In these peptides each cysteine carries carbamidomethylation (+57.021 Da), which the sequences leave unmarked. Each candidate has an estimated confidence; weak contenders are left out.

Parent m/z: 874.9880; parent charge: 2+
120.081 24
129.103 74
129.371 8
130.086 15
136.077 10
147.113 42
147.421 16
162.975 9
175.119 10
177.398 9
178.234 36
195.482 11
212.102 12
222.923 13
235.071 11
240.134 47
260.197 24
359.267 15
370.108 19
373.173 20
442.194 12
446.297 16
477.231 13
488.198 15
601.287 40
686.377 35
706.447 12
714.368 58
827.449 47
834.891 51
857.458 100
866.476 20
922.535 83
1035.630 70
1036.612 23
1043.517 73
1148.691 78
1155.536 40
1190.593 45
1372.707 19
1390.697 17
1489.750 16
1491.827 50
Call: KEDDLLLSEFLSVIK 99%
Molecular formula: C80H133N17O26 | Monoisotopic mass: 1747.9608 Da | Precursor mass error: +0.4 ppm | Share of listed intensity explained: 64% | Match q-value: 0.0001 | Residues whose order the peaks leave open: K1-E2, S8-E9
Ions assigned: Imm-F (120.08); y(1)-H2O (129.10); y(1)-NH3 (130.09); y(1) (147.11); b(2)-H2O (240.13); y(2) (260.20); y(3) (359.27); b(3) (373.17); y(4) (446.30); internal LSEF (477.23); b(4) (488.20); b(5) (601.29); y(6) (706.45); b(6) (714.37); b(7) (827.45); p-NH3²⁺ (866.48); y(8) (922.54); b(9) (1043.52); y(10) (1148.69); b(10) (1190.59); b(12)-H2O (1372.71); b(12) (1390.70); b(13) (1489.75); y(13) (1491.83)

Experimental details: Organisms in this study: Spodoptera frugiperda and Trichoplusia ni. Sample conditions: strain: High Five; material: cells; extract: tryptic peptides, high pH reversed-phase prefractionated; method: MaxQuant Andromeda peak list, HCD FTMS. The sample was digested using trypsin. Fragments with a clear isotope pattern were recalculated as singly charged ions.